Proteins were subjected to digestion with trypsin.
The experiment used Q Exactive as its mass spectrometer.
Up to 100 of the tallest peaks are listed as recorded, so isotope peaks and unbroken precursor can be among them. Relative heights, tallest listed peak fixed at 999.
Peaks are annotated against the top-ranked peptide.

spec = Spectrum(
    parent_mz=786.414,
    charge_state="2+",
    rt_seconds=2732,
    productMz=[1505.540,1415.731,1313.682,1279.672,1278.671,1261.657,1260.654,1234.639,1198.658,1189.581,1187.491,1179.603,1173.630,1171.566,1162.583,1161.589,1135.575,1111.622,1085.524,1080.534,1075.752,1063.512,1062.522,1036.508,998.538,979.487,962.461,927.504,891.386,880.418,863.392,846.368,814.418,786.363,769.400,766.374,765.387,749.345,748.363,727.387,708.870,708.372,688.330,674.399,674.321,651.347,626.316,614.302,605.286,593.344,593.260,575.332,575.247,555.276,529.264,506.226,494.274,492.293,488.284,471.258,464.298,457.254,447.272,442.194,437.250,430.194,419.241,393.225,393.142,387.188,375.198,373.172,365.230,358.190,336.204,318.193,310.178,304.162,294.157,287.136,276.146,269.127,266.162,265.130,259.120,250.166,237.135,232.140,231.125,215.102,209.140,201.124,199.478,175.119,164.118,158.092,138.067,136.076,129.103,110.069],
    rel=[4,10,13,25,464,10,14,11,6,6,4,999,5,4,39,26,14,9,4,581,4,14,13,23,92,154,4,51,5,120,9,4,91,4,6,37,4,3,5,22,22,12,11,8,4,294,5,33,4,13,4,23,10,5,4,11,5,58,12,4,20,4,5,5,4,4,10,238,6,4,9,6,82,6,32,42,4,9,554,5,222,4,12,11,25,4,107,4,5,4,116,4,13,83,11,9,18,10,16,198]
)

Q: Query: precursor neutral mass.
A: With 1.00728 as the proton mass, (m/z − 1.00728) × 2 = 1570.813 Da.

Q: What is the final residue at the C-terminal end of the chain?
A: Arginine [R].

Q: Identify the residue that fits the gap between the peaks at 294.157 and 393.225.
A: The gap is 99.068, which matches valine (V), residue mass 99.068.

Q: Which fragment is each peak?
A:
m/z 175.119: y1 +R
m/z 304.162: y2 +E
m/z 375.198: y3 +A
m/z 488.284: y4 +L
m/z 651.347: y5 +Y
m/z 766.374: y6 +D
m/z 880.418: y7 +N
m/z 979.487: y8 +V
m/z 1080.534: y9 +T
m/z 1179.603: y10 +V
m/z 1278.671: y11 +V
m/z 1415.731: y12 +H
m/z 708.372: y12++
m/z 294.157: b3 +GVH
m/z 393.225: b4 +V
m/z 492.293: b5 +V
m/z 593.344: b6 +T
m/z 158.092: y1-NH3
m/z 287.136: y2-NH3
m/z 471.258: y4-NH3
m/z 748.363: y6-H2O
m/z 749.345: y6-NH3
m/z 863.392: y7-NH3
m/z 962.461: y8-NH3
m/z 1062.522: y9-H2O
m/z 1063.512: y9-NH3
m/z 1161.589: y10-H2O
m/z 1162.583: y10-NH3
m/z 1260.654: y11-H2O
m/z 276.146: b3-H2O
m/z 575.332: b6-H2O
m/z 674.399: b7-H2O
m/z 129.103: a2
m/z 266.162: a3
m/z 365.230: a4
m/z 464.298: a5
m/z 201.124: internal-VT
m/z 209.140: internal-VH-CO
m/z 237.135: internal-VH
m/z 336.204: internal-VHV
m/z 393.142: internal-NDY
m/z 430.194: internal-TVND
m/z 437.250: internal-HVVT
m/z 506.226: internal-NDYL
m/z 136.076: imm Y
m/z 1261.657: y11-H2O isotope
m/z 1279.672: y11 isotope

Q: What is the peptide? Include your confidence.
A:
1. GVHVVTVNDYLAER: near certain
Apparently also in the isolation window: TGVDSLAISIGTSHGR (2+, m/z 785.91): y2 232.140, b4 373.172, y6 614.302, y7 727.387, y8 814.418, y9 927.504, y10 998.538, y11 1111.622, y12 1198.658, y13 1313.682